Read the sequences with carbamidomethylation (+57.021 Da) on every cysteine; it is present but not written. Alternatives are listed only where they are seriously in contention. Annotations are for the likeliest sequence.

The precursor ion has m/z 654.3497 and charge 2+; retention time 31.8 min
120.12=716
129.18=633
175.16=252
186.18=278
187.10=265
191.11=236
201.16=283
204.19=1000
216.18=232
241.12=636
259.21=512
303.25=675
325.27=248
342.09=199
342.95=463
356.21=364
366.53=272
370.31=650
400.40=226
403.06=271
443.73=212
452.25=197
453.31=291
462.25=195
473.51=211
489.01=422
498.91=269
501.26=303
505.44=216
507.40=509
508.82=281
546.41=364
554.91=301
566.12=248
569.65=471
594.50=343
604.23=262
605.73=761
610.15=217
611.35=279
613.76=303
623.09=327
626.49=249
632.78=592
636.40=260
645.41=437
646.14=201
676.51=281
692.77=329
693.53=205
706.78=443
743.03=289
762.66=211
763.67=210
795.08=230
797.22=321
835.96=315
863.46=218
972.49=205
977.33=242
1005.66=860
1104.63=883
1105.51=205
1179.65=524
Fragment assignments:
y2	204.19
b10	1104.63
b9	1005.66
y3	303.25
y1-H2O	129.18
y6	546.41
y2-H2O	186.18
b10 M+1	1105.51
Putative IDs:
1) TYRELVGGEVGK, high, 98%
Chemical formula: C57H94N16O19
Calculated monoisotopic mass: 1306.6881 Da
Precursor mass error: -2.5 ppm
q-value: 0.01
Order not shown by the fragments: T1-V6, G7-E9, G11-K12

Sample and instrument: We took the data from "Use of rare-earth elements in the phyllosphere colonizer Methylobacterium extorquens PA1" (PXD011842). Biological source: Methylorubrum extorquens PA1. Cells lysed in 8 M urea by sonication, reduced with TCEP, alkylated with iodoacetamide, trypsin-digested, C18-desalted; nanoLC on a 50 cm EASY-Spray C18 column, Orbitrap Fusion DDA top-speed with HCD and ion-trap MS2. Sample conditions: strain: PA1; material: bacterial cells. The proteins had been digested by trypsin. MS/MS on Orbitrap Fusion, fragmentation by HCD. Fragment masses are of low resolution, good to about 0.5 m/z.